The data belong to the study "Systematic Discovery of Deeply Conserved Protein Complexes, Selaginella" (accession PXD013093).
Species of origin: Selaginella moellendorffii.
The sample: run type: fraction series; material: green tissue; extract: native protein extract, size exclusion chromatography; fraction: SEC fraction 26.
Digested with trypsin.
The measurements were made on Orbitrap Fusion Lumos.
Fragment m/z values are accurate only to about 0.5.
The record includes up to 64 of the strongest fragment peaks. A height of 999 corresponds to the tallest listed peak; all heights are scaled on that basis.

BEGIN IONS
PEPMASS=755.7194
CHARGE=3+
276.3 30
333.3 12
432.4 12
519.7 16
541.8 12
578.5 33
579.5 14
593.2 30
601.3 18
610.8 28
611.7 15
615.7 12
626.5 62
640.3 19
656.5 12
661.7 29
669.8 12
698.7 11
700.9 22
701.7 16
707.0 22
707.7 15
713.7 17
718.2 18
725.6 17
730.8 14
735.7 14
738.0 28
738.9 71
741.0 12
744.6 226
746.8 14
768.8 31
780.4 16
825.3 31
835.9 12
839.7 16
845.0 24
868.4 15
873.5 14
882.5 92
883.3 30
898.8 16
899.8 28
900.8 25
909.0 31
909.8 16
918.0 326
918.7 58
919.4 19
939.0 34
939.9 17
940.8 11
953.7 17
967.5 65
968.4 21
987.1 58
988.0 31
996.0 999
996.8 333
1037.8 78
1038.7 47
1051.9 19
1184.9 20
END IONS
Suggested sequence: FQGVANLTLHFPTNFGGTSTR
Probability correct: 90%
Chemical formula: C102H153N29O30
Precursor mass error: +1.1 ppm
Explained intensity: 6%
Order not shown by the fragments: Q2-N6, T8-L9, F11-F15, G16-R21
What each peak is:
y6	578.5
y11++	593.2
y12++	661.7
y14++	768.8
y15++	825.3
y20+++	707.0
y6 isotope	579.5